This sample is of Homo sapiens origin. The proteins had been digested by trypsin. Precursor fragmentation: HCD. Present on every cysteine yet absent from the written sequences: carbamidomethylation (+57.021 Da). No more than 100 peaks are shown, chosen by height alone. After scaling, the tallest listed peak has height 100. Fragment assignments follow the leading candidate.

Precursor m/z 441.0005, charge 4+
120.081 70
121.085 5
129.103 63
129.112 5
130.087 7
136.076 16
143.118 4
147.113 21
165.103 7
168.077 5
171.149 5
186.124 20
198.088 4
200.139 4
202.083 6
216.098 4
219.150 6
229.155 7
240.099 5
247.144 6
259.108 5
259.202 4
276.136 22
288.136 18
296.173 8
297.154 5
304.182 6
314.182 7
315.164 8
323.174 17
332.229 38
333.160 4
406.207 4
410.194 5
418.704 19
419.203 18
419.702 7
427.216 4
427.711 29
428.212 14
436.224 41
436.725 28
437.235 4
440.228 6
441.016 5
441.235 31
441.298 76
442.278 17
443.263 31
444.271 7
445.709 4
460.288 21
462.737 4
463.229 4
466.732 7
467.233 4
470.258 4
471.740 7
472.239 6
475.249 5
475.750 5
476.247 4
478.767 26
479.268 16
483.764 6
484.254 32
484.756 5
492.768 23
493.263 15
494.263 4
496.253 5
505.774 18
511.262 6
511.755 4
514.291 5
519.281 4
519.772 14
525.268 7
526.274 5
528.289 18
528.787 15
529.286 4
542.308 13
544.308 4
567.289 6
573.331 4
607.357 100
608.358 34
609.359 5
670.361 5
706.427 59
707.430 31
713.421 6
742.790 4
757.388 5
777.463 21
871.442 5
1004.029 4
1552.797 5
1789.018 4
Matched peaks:
147.113  y1+
332.229  y3+
460.288  y4+
607.357  y5+
304.182  y5++
706.427  y6+
777.463  y7+
542.308  b4+
670.361  b5+
757.388  b6+
871.442  b7+
436.224  b7++
492.768  b8++
528.289  b9++
129.103  y1-H2O+
130.087  y1-NH3+
442.278  y4-H2O+
443.263  y4-NH3+
427.216  b7-H2O++
427.711  b7-NH3++
483.764  b8-H2O++
484.254  b8-NH3++
519.281  b9-H2O++
519.772  b9-NH3++
129.112  a1+
186.124  int. GK
198.088  int. QS-H2O
202.083  int. SN
216.098  int. QS
219.150  int. VF-CO
247.144  int. VF
276.136  int. FQ
297.154  int. SNI-H2O
314.182  int. QGK
315.164  int. SNI
120.081  imm. F
121.085  imm. F iso1
428.212  b7-NH3++ iso1
436.725  b7++ iso1
444.271  y4-NH3+ iso1
484.756  b8-NH3++ iso1
528.787  b9++ iso1
529.286  b9++ iso2
608.358  y5+ iso1
609.359  y5+ iso2
707.430  y6+ iso1
Candidate: RKEQQSNIAVFQGKK
ID confidence: secure, 99%
Alternatives: none in contention
Modified residues: none
Theoretical neutral mass: 1759.9693 Da
Precursor mass error: +2.0 ppm
Intensity explained: 65%
Protein's organism: Homo sapiens
Observed mass: 1759.973 Da